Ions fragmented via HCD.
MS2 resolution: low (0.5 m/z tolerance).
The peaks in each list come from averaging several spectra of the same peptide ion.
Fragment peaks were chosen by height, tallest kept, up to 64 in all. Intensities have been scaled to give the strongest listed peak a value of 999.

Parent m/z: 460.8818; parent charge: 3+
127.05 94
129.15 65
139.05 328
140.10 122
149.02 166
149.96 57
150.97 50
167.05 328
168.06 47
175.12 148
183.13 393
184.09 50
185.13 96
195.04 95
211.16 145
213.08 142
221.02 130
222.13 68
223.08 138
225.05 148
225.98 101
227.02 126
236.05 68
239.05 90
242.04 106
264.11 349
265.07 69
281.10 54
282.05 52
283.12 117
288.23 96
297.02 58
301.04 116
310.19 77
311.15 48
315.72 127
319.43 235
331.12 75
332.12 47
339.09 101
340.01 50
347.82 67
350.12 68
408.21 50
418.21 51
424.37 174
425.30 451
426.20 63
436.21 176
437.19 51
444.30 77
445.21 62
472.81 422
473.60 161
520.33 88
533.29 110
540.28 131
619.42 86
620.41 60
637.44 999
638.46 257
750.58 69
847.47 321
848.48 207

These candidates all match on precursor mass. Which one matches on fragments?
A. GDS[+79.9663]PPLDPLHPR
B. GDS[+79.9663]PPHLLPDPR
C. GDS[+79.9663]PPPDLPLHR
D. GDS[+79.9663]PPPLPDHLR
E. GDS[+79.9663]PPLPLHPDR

(D)
Totals of matched b and y ions: 8 for A, 6 for B, 9 for C, 13 for D and 8 for E.

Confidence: very strong
Ion assignments:
- 175.12: y1
- 242.04: b3-H3PO4
- 288.23: y2
- 319.43: y5²⁺
- 339.09: b4-H3PO4
- 408.21: y3-NH3
- 424.37: y7²⁺
- 425.30: y3
- 426.20: y3+i
- 436.21: b5-H3PO4
- 472.81: y8²⁺
- 533.29: b6-H3PO4
- 540.28: y4
- 619.42: y5-H2O
- 637.44: y5
- 638.46: y5+i
- 750.58: y6
- 847.47: y7
- 848.48: y7+i